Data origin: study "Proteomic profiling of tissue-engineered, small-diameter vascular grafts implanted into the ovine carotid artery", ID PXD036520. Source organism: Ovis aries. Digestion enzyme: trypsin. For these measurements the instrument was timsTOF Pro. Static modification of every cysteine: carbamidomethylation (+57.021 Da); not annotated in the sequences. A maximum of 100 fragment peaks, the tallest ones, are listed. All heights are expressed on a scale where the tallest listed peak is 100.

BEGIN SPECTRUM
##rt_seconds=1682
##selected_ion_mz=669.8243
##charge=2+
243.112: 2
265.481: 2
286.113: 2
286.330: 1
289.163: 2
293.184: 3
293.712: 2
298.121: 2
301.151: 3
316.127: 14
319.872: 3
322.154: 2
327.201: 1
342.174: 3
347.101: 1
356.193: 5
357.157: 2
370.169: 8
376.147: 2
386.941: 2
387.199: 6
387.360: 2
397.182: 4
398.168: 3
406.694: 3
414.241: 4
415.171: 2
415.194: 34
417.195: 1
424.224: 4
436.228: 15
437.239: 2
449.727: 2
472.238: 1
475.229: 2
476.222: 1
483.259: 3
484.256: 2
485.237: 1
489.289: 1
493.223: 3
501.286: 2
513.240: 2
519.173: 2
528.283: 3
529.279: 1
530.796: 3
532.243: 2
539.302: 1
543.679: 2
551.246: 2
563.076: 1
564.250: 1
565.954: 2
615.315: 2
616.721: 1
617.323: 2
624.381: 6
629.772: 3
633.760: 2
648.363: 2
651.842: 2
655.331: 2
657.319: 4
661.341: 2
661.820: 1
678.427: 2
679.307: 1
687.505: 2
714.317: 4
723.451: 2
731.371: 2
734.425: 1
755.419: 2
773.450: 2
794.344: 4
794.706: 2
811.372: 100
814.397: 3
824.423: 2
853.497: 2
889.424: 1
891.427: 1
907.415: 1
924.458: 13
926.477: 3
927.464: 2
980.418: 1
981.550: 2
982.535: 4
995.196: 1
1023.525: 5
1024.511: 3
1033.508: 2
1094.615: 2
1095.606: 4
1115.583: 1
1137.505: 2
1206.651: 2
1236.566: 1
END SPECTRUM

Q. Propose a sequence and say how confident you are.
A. NSNVIPYDFNR - secure

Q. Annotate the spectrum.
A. y2+ 289.163; y3+ 436.228; y4+ 551.246; y5+ 714.317; y6+ 811.372; y7+ 924.458; y8+ 1023.525; b3+ 316.127; b4+ 415.194; b5+ 528.283; y6-NH3+ 794.344; y7-NH3+ 907.415; b4-H2O+ 397.182; b4-NH3+ 398.168; a4+ 387.199; internal SNV 301.151; internal NVI 327.201
Apparently also in the isolation window: NQLEEVPAALPR [z=2] - b3+ 356.193; b4+ 485.237; y6+ 624.381; y7+ 723.451; y10+ 1094.615